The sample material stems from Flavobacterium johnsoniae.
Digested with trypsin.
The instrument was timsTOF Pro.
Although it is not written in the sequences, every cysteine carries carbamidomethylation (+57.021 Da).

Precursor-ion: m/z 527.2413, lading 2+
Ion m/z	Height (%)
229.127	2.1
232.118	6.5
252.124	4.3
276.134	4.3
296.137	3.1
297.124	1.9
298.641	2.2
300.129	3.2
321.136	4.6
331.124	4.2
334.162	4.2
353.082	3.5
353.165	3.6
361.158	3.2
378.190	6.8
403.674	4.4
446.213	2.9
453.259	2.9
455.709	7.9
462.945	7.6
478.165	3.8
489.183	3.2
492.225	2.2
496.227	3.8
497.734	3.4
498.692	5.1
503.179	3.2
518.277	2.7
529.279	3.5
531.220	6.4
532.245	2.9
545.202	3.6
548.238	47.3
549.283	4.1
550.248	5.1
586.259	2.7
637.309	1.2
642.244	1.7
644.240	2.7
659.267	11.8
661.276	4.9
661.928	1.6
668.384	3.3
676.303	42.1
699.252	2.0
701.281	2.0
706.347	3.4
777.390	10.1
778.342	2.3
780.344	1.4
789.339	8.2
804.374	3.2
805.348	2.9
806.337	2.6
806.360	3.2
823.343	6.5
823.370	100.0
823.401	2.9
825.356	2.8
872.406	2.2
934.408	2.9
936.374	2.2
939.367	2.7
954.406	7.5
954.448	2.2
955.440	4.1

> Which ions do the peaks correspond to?
y5 = 548.238, y6 = 676.303, y7 = 823.370, y8 = 954.406, b3 = 378.190, y5-NH3 = 531.220, y6-NH3 = 659.267, y7-H2O = 805.348, y7-NH3 = 806.337, y7-NH3++ = 403.674, int FQ = 276.134, int QGN = 300.129

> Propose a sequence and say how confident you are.
VMFQGNDSR - confident

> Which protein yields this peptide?
Glucosamine-6-phosphate deaminase (nagB, A0A1M5IBR7), residues 626 to 634.

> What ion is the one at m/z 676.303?
The identity of the m/z 676.303 peak is y6: the last 6 residues (QGNDSR), charge 1+.